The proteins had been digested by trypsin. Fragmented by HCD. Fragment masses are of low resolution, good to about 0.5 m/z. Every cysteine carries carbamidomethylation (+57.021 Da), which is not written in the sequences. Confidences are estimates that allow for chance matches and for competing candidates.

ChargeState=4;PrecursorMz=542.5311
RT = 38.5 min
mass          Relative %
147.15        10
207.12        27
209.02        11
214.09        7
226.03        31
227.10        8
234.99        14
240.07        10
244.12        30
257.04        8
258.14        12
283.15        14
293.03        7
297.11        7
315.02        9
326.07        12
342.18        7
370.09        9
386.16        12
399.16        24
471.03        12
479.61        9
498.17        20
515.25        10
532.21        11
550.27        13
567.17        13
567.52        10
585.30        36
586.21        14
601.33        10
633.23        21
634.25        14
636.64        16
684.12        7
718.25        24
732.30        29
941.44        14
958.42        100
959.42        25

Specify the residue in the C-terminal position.
Lysine, written K.

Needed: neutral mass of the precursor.
Take the m/z, subtract 1.00728, multiply what remains by 4, and you get 2166.095 Da.

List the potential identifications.
KNVGVSFYADKPEVTQEQK
How sure: near certain

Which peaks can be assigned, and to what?
147.15 y1 | 532.21 y4 | 633.23 y5 | 958.42 y8 | 601.33 y10^2+ | 342.18 b3 | 399.16 b4 | 498.17 b5 | 585.30 b6 | 293.03 b6^2+ | 257.04 y2-18 | 386.16 y3-18 | 515.25 y4-17 | 941.44 y8-17 | 226.03 b2-17 | 567.17 b6-18 | 718.25 y12^2+ or b13^2+ | 732.30 y6 or b7 | 586.21 b6 iso1 | 959.42 y8 iso1

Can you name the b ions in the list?
b3, b4, b5 and b6.

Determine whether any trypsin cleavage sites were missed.
1 missed: after K1.